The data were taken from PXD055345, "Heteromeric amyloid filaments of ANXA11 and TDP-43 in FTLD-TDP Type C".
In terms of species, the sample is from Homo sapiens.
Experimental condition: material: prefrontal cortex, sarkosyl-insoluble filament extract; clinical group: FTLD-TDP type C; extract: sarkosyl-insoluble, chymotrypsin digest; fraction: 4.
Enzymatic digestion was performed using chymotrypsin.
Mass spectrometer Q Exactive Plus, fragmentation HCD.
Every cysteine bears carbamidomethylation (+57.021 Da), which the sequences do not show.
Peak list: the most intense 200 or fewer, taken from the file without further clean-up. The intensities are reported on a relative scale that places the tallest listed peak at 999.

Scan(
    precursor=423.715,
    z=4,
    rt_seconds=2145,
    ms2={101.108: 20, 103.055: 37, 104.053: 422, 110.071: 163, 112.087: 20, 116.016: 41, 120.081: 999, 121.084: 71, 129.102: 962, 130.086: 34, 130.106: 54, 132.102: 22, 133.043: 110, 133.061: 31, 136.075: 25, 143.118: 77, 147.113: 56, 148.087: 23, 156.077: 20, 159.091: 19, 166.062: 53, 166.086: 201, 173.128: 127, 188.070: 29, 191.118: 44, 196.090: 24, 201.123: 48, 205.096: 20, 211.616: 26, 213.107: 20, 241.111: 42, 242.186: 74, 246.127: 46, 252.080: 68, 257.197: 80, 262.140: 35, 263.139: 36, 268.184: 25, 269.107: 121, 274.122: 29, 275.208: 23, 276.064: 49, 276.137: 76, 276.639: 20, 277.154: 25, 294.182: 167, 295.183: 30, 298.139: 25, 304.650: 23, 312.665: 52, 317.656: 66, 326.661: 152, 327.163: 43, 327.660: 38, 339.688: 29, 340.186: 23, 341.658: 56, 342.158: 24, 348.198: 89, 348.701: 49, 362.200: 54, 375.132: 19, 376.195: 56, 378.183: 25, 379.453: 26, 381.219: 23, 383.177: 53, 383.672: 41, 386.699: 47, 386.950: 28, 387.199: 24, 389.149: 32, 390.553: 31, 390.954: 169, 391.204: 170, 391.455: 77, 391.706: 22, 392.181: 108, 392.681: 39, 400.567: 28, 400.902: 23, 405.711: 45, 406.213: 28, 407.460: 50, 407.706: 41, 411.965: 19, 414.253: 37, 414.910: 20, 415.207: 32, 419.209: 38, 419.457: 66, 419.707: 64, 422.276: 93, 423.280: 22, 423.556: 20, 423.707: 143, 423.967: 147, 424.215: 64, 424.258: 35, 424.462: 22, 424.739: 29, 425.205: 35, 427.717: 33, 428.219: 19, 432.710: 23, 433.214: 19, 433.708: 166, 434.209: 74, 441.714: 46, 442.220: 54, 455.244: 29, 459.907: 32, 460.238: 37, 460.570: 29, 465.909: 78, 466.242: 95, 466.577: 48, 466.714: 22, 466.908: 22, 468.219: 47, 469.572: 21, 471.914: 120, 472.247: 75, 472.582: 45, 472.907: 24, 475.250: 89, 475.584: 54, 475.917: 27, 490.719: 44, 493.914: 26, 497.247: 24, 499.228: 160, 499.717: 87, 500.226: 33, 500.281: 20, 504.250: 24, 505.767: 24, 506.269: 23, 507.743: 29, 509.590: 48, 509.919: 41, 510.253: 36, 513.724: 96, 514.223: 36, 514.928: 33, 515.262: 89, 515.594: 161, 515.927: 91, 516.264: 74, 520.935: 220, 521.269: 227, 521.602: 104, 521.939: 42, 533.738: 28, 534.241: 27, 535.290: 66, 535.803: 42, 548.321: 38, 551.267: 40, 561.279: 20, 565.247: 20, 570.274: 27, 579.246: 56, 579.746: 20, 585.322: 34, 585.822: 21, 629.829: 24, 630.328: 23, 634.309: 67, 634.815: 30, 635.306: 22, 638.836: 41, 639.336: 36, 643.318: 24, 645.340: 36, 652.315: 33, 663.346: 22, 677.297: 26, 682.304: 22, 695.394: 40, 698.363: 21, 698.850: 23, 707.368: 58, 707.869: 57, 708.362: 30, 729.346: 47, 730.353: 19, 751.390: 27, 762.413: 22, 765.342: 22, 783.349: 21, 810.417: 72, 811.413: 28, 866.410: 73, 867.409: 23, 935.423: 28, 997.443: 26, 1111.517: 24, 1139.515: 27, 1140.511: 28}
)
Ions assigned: 120.081 [F immonium], 104.053 [M immonium], 521.269 [y12^3 isotope], 520.935 [y12^3], 166.086 [y1], 391.204 [y12^4 isotope], 390.954 [y12^4], 294.182 [y2], 110.071 [H immonium], 499.228 [b8^2], 173.128 [internal TV-CO], 269.107 [b2], 133.043 [C(cam) immonium], 392.181 [b6^2], 521.602 [y12^3 2nd isotope], 348.198 [y5^2], 475.250 [y11^3], 257.197 [internal KK], 391.455 [y12^4 2nd isotope], 242.186 [internal LK], 810.417 [y6], 121.084 [F immonium isotope], 419.457 [parent-NH3^4], 419.707 [parent-NH3^4 isotope], 579.246 [b9^2], 341.658 [b5^2], 475.584 [y11^3 isotope], 383.177 [b6-H2O^2], 276.064 [internal DC], 348.701 [y5^2 isotope], 509.590 [b12^3], 201.123 [internal TV], 246.127 [internal CL-CO], 441.714 [b7^2], 405.711 [y6^2], 490.719 [b8-NH3^2], 241.111 [a2], 521.939 [y12^3 3rd isotope], 383.672 [b6-NH3^2], 551.267 [internal HRQE], 695.394 [y5], 392.681 [b6^2 isotope], 419.209 [parent-H2O^4], 389.149 [internal DCL], 295.183 [y2 isotope], 339.688 [y5-NH3^2], 455.244 [y7^2], 274.122 [internal CL], 406.213 [y6^2 isotope], 475.917 [y11^3 2nd isotope], 997.443 [b8], 268.184 [y4^2], 277.154 [y2-NH3], 505.767 [y8^2], 342.158 [b5^2 isotope], 432.710 [b7-H2O^2], 340.186 [y5-NH3^2 isotope], 506.269 [y8^2 isotope], 391.706 [y12^4 3rd isotope], 765.342 [b6-H2O], 682.304 [b5], 783.349 [b6], 213.107 [b3^2], 112.087 [R-NH3 immonium], 101.108 [K immonium], 579.746 [b9^2 isotope], 561.279 [y9-H2O^2], 375.132 [internal VDC], 433.214 [b7-H2O^2 isotope]
Top candidate: MHRQETVDCLKKF, secure
Bonds covered: 10 of 12 | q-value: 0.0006 | Precursor neutral mass: 1690.831 Da | Cleavage: one end was not made by the enzyme